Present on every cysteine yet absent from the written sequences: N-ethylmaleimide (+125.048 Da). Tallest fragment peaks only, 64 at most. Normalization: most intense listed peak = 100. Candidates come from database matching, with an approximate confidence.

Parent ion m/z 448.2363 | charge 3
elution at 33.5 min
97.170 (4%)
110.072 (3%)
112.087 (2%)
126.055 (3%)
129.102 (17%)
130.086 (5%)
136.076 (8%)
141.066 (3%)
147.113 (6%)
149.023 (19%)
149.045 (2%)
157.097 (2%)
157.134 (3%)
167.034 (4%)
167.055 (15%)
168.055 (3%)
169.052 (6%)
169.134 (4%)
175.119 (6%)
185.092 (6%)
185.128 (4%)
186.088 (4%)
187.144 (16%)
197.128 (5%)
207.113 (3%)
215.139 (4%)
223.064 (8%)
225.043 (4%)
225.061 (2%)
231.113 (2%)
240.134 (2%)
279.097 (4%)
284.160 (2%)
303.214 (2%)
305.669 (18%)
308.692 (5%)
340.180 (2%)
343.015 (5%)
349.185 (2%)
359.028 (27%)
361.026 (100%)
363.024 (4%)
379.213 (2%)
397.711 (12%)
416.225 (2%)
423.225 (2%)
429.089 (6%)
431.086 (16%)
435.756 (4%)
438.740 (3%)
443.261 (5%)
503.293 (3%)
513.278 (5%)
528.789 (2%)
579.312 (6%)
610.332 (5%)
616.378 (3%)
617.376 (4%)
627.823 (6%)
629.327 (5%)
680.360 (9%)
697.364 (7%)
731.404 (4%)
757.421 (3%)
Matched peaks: y1-H2O = 129.102; y1-NH3 = 130.086; y1 = 147.113; b2 = 186.088; y7++ = 379.213; y8++ = 435.756; y4 = 443.261; y10++ = 528.789; y11++ = 579.312; y12-NH3++ = 627.823; y6 = 629.327; y7 = 757.421
Putative peptide: ANTADIKDAPAQK
P(correct): 0.90
Competing matches: none in contention
Modified residues: none
Explained intensity: 15%
Backbone bonds with an ion: 7 of 12
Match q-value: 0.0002
Measured neutral mass: 1341.687 Da
Stretches of unproven order: A1-N2, A4-D5, D8-A9, P10-Q12

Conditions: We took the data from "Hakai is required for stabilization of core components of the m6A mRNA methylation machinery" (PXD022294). Species sampled: Drosophila melanogaster. Proteins were proteolysed with trypsin. Instrument: Q Exactive Plus (fragmentation by HCD).